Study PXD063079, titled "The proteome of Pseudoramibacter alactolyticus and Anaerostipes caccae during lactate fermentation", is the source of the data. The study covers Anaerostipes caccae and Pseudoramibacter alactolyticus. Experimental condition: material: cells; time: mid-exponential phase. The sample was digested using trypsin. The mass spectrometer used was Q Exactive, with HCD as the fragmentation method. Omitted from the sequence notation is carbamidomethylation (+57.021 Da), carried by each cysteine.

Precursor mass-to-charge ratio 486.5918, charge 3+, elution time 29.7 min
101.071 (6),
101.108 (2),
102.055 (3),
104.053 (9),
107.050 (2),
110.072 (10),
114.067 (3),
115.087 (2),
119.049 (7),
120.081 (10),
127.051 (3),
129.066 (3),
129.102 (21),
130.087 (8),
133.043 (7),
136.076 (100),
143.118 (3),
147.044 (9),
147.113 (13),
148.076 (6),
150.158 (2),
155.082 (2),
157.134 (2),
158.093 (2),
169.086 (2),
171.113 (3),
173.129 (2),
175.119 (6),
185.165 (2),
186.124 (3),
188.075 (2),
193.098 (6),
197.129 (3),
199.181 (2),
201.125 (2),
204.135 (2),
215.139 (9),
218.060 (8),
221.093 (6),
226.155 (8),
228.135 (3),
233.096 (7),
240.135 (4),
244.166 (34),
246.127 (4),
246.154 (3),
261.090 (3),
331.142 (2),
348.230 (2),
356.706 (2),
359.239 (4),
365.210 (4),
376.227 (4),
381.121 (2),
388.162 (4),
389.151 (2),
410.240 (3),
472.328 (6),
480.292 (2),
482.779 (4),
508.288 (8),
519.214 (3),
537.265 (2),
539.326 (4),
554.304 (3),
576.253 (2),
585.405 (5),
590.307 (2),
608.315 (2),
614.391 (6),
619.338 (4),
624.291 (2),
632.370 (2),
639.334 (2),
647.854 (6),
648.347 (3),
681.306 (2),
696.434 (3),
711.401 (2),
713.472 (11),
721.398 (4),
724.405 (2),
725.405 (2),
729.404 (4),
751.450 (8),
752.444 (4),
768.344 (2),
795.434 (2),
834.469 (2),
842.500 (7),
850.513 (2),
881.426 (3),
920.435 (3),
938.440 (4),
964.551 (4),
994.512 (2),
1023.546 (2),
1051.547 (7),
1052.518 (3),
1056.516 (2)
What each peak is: 147.113 -> y1 +K; 244.166 -> y2 +P; 614.391 -> y6; 751.450 -> y7 +H; 376.227 -> y7^2+; 850.513 -> y8 +V; 964.551 -> y9 +N; 482.779 -> y9^2+; 539.326 -> y10^2+ +I; 619.338 -> y11^2+ +C; 647.854 -> y12^2+ +G; 221.093 -> b2 +YG; 381.121 -> b3 +C; 129.102 -> y1-H2O; 130.087 -> y1-NH3; 226.155 -> y2-H2O; 639.334 -> y12-NH3^2+; 193.098 -> a2; 173.129 -> SL-CO internal; 201.125 -> SL internal; 218.060 -> GC internal; 228.135 -> IN internal; 331.142 -> GCI internal; 101.108 -> immonium K; 110.072 -> immonium H; 133.043 -> immonium C(cam); 136.076 -> immonium Y
Candidates:
- YGCINVHGSLLPK	very strong
Modifications: only the fixed ones
Mass error: +2.7 ppm
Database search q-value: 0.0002
From protein: Methionyl-tRNA formyltransferase (fmt, B0MGA1)
Probably mixed in: MEQLLLAR (2+), giving 175.119 -> y1; 246.154 -> y2; 261.090 -> b2; 359.239 -> y3; 389.151 -> b3; 472.328 -> y4; 585.405 -> y5; 713.472 -> y6